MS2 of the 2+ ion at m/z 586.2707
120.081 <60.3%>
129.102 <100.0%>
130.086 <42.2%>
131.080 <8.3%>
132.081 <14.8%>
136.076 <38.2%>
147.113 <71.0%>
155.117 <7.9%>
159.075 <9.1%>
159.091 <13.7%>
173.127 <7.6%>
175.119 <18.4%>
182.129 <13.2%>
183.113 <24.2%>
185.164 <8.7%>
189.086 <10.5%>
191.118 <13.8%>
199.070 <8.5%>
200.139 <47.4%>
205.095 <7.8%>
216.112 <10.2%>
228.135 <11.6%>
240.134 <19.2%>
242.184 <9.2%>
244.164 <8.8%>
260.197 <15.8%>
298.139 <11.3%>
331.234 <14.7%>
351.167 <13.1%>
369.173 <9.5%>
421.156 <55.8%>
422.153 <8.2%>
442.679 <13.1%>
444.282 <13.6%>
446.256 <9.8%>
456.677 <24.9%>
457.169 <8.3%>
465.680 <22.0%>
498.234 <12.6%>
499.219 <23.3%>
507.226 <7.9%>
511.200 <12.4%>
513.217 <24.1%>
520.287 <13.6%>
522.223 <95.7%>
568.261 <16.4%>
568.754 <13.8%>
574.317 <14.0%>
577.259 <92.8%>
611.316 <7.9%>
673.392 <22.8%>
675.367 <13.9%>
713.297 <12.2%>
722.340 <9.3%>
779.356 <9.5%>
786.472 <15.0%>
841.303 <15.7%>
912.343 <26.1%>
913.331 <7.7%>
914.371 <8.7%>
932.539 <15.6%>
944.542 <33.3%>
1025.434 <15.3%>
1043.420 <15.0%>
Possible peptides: {"ASVMADIDALK with a calcium ion in place of two protons (+37.947 Da) (unlocalised)": "90%"}
From protein: Apolipoprotein A-I (LOC127362115, A0A8P4GDQ8)
Position in protein: 104-114
Taxon: Dicentrarchus labrax
Explained peaks:
147.113: y(1)
260.197: y(2)
331.234: y(3)
446.256: y(4)
159.075: b(2)
841.303: b(8)
912.343: b(9)
1025.434: b(10)
129.102: y(1)-H2O
130.086: y(1)-NH3
242.184: y(2)-H2O
498.234: y(9)-H2O++
240.134: b(3)-H2O
131.080: a(2)
577.259: precursor-H2O++

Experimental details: Sample source (organism): Dicentrarchus labrax. Sample conditions: material: blood serum. Digestion enzyme: trypsin. What were the spectra measured on? Orbitrap Exploris 480.